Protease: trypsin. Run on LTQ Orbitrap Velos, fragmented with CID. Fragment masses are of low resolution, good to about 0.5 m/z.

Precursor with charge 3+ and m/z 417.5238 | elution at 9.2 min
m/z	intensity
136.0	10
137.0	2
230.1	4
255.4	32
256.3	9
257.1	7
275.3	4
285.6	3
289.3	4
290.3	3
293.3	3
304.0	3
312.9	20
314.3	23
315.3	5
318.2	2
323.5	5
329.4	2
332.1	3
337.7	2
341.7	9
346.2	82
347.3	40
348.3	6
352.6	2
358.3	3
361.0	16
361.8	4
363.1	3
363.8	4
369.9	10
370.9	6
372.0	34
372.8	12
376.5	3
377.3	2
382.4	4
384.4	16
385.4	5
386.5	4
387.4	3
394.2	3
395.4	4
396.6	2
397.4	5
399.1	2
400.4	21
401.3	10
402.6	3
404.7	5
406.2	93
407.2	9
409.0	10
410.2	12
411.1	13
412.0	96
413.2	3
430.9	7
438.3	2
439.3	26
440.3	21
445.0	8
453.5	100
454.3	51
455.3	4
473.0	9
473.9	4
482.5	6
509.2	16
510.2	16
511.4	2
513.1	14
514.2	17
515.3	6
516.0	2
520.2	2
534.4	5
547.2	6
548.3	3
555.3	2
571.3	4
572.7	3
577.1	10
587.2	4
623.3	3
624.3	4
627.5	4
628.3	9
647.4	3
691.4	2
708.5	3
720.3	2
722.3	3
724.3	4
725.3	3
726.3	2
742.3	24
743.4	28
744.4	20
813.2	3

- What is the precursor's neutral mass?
  1249.550 Da, which is the difference m/z − 1.00728 multiplied by 3.

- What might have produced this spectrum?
  HFVEGGDYGNR
Certainty: near certain

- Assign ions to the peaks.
  Y immonium: 136.0
y4++: 255.4
y2: 289.3
y5++: 312.9
b6++: 314.3
y3: 346.2
y7++: 369.9
b7++: 372.0
b8++: 453.5
y4: 509.2
b4: 513.1
y5: 624.3
b7: 742.3

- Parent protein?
  Putative 60S ribosomal protein L7 (LINJ_26_0150, A4I1V4), residues 249 to 259 (not unique: other genes encoding it, 2).

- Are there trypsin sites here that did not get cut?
  Zero.

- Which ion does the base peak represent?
  Ion: b8++. m/z: 453.5. Corresponds to the first 8 residues (HFVEGGDY), charge 2+.